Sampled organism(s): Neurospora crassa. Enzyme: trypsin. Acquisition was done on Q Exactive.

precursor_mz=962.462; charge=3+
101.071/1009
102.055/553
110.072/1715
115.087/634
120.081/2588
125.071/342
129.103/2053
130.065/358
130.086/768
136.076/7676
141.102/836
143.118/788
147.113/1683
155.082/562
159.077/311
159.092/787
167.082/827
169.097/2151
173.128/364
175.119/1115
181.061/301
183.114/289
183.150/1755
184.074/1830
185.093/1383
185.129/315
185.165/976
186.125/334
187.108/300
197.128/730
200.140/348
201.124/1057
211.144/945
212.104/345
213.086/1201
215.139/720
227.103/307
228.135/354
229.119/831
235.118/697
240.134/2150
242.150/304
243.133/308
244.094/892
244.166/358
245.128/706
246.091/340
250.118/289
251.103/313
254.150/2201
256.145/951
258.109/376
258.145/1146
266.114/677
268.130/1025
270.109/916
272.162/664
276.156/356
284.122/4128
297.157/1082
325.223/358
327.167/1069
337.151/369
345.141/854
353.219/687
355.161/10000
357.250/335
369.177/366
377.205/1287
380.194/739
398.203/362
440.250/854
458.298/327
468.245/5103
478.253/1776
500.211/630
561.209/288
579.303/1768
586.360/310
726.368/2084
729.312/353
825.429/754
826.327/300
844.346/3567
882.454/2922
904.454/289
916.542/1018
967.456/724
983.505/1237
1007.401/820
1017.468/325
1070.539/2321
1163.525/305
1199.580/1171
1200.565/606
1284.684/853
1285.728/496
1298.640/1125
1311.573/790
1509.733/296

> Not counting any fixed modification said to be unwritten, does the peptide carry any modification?
No modification to report.

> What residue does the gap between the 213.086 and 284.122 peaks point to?
The gap comes to 71.036. The residue that fits is alanine (A), residue mass 71.037.

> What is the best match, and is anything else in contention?
1. DPAAIPWSETGADYIVESTGVFTTTEK | 99%

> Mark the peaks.
147.11 y1
276.16 y2
377.21 y3
478.25 y4
579.30 y5
726.37 y6
825.43 y7
882.45 y8
983.51 y9
1070.54 y10
1199.58 y11
1298.64 y12
213.09 b2
284.12 b3
355.16 b4
468.25 b5
967.46 b9
1311.57 b13
129.10 y1-H2O
130.09 y1-NH3
258.15 y2-H2O
1200.57 y22-H2O^2
266.11 b3-H2O
337.15 b4-H2O
185.09 a2
327.17 a4
440.25 a5
141.10 int. PA-CO
159.08 int. TG
169.10 int. PA
183.15 int. IP-CO
185.13 int. AI
201.12 int. VE-CO
211.14 int. IP
229.12 int. VE
240.13 int. PAA
244.09 int. GAD
345.14 int. TGAD
353.22 int. PAAI
500.21 int. PWSE
102.06 immonium E
120.08 immonium F
136.08 immonium Y
159.09 immonium W

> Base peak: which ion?
m/z 355.161 is due to b4, that is, the first 4 residues (DPAA), charge 1+.

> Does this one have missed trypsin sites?
There are none.

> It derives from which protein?
Glyceraldehyde-3-phosphate dehydrogenase (gpd-1, P54118), residues 80 to 106.